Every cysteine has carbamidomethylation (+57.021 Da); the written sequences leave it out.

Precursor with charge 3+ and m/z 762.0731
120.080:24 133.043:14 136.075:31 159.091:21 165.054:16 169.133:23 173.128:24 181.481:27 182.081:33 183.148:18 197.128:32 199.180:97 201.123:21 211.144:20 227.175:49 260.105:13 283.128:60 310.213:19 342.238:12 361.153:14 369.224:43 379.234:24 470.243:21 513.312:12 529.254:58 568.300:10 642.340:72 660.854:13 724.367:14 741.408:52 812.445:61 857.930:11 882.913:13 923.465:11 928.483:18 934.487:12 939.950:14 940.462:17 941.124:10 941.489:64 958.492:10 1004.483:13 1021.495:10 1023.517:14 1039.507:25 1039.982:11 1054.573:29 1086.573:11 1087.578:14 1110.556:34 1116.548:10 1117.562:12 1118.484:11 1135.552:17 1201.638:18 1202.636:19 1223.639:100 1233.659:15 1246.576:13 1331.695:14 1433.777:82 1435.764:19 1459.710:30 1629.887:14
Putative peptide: VTWLAETTHALPIPVICVTY
Probability: 0.90
Mass error: +0.1 ppm
Bond coverage: 8 of 19
Explained peaks: 1223.639 = b11, 1433.777 = b13, 283.128 = y2, 1110.556 = b10, 182.081 = y1, 136.075 = imm(Y), 173.128 = a2, 201.123 = b2, 159.091 = imm(W), 470.243 = int PVIC, 310.213 = int IPV, 133.043 = imm(C(cam)), 361.153 = int CVT, 1629.887 = b15, 660.854 = b12++

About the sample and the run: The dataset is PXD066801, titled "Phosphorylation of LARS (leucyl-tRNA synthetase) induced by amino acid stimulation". The sample under study is from Homo sapiens. The study asks which post-translational modifications leucyl-tRNA synthetase (LARS) acquires when cells are stimulated with amino acids, linked to its lysosomal, mTORC1-activating role. FLAG-tagged LARS expressed in HEK293T cells was affinity-purified after 24 h amino acid starvation or after 1 h amino acid restimulation, and the LARS gel band was analysed for phosphorylation. Protein cleavage by trypsin. Recorded on Orbitrap Eclipse.